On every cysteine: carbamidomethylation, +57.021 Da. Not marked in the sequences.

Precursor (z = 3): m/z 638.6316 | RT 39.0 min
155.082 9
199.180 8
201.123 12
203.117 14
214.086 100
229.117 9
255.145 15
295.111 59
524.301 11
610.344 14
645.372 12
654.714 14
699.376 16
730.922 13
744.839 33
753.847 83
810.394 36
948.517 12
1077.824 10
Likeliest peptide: FM[+15.9949]LPGDHTQGEK[+114.0429]TSHV (toss-up)
Peak annotations:
155.082 → internal PG
255.145 → y2
295.111 → b2
744.839 → y13-H2O++
753.847 → y13++
810.394 → y14++

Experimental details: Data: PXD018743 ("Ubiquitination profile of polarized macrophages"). The sample comes from Mus musculus. Proteins were proteolysed with trypsin. Mass spectrometer Q Exactive, fragmentation HCD.